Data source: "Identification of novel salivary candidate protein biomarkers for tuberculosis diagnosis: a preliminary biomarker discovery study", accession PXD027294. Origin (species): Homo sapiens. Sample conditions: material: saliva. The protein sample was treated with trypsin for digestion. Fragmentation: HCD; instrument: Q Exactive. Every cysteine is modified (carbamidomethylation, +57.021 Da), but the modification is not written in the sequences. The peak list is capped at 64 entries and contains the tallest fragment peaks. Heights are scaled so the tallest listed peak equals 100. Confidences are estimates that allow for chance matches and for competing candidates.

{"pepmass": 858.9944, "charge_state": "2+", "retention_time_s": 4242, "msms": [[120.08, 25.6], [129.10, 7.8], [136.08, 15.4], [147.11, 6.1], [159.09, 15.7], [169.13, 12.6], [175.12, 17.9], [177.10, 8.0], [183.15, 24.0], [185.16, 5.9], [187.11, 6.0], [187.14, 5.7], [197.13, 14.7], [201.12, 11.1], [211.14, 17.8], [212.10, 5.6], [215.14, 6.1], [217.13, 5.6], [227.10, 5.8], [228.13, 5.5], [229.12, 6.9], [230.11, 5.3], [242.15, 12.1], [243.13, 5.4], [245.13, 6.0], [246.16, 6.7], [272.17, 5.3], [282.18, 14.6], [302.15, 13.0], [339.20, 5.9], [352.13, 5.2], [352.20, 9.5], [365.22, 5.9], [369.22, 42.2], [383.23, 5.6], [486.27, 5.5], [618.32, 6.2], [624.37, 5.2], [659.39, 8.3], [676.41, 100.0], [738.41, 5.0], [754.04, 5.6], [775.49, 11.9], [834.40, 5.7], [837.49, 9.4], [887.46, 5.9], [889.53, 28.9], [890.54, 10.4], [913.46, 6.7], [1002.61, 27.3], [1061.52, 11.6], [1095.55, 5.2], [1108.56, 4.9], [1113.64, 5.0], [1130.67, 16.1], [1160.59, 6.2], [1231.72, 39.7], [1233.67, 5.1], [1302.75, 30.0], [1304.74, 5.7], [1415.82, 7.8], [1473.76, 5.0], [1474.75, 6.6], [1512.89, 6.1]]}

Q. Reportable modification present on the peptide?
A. Nope.

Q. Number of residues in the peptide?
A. Residue count: 16.

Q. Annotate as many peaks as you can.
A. y1 +R = 175.12, y2 +P = 272.17, y3 +P = 369.22, y6 +PPL = 676.41, y7 +V = 775.49, y8 +N = 889.53, y9 +L = 1002.61, y10 +Q = 1130.67, y11 +T = 1231.72, y12 +A = 1302.75, y13 +L = 1415.82, y14 +P = 1512.89, b3 +GFP = 302.15, b5 +LA = 486.27, y3-NH3 = 352.20, y6-NH3 = 659.39, y10-NH3 = 1113.64, a2 = 177.10, int VP-CO = 169.13, int PL-CO = 183.15, int VP = 197.13, int PL = 211.14, int TQ-H2O = 212.10, int FP-CO = 217.13, int LN = 228.13, int TQ = 230.11, int QL = 242.15, int FP = 245.13, int PLA = 282.18, int PLAT = 383.23, int PLATQL = 624.37, immonium F = 120.08

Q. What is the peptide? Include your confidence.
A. GFPLATQLNVPPLPPR (0.99)

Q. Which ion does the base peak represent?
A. m/z: 676.41 | Ion: y6 | Description: the last 6 residues (PPLPPR), charge 1+

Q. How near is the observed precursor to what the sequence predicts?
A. The error is +1.1 ppm, given a calculated m/z of 858.9934.

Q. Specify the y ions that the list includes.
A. y1, y2, y3, y6, y7, y8, y9, y10, y11, y12, y13 and y14.

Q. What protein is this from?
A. Proline-rich protein 27 (PRR27, Q6MZM9), residues 92 to 107.